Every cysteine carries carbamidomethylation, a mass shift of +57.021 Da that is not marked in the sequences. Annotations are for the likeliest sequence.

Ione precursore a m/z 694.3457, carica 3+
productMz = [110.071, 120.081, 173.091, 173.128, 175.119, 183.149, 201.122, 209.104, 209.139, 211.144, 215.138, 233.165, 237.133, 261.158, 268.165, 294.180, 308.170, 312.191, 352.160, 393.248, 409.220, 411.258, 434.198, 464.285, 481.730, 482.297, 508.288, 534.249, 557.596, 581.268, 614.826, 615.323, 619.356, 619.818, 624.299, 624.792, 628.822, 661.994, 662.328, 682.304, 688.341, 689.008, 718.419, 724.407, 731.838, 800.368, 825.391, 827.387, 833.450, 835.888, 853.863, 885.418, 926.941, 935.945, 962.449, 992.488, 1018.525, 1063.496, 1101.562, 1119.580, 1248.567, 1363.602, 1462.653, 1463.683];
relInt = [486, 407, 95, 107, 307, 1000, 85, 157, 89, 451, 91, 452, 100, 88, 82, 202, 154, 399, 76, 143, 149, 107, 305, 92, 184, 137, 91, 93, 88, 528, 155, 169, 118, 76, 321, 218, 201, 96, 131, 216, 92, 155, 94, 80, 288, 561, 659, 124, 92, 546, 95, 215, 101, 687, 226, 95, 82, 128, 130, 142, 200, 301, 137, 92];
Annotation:
mz,ion
110.071,imm(H)
120.081,imm(F)
173.128,int. TV-CO
175.119,y1
183.149,a2
201.122,int. TV
209.104,int. AH
209.139,int. HV-CO
211.144,b2
215.138,int. IT
233.165,int. LF-CO
237.133,int. HV
261.158,int. LF
294.180,b3-H2O
308.170,int. VAH
312.191,b3
352.160,int. HVD
393.248,b4-H2O
409.220,int. TVAH
411.258,b4
434.198,y4
464.285,b5-H2O
481.730,y8^2+
482.297,b5
581.268,y5
619.356,b6
619.818,b12-H2O^2+
624.299,y17^3+
624.792,y11^2+
628.822,b12^2+
661.994,y18^3+
662.328,y18^3+ M+1
682.304,y12^2+
688.341,parent-H2O^3+
718.419,b7
731.838,y13^2+
800.368,y14^2+
825.391,y7
833.450,b8
835.888,y15^2+
885.418,y16^2+
926.941,y17-H2O^2+
935.945,y17^2+
962.449,y8
992.488,y18^2+
1018.525,b10
1063.496,y9
1101.562,b11-H2O
1119.580,b11
1248.567,y11
1363.602,y12
Ranked matches:
  PITVAHVDGQTHMLFGSDR - very strong
Elemental formula: C90H141N27O28S; Monoisotopic mass: 2080.0160 Da

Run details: Organism of origin: Homo sapiens. Note that fragmentation was by HCD.